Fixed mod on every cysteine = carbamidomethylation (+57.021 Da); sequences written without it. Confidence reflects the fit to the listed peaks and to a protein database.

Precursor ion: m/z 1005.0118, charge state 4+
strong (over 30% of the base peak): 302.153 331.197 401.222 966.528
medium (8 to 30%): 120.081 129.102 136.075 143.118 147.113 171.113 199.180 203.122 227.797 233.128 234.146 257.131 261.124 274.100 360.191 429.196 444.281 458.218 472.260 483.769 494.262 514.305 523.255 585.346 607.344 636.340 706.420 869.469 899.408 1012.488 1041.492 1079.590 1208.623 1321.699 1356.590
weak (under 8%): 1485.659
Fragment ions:
ion	m/z
y1 +K	147.113
y2 +S	234.146
y3 +P	331.197
y4 +I	444.281
y5 +Y	607.344
y7 +YV	869.469
y8 +P	966.528
y8++	483.769
b2 +GI	171.113
b3 +M	302.153
b4 +V	401.222
b5 +L	514.305
b6 +A	585.346
y1-H2O	129.102
a2	143.118
internal PY-CO	233.128
internal PY	261.124
internal PYV	360.191
internal PYVY	523.255
internal PYVYI	636.340
immonium Y	136.075
Likeliest peptide: GIMVLAGDTLPIEVYCHLPVLCEDQNLPYVYIPSK
Confidence: 90%
Modifications: only the fixed ones; Elemental formula: C183H286N42O53S3; Calculated monoisotopic mass: 4016.0138 Da; Bonds covered: 12 of 34; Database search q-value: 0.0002; Observed mass: 4016.018 Da; Residues whose order the peaks leave open: G1-I2, G7-L27, Y29-V30

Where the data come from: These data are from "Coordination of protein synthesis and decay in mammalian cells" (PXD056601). The origin of the sample is Mus musculus. The protease used was trypsin. Acquisition details: instrument Orbitrap Exploris 480, fragmentation HCD.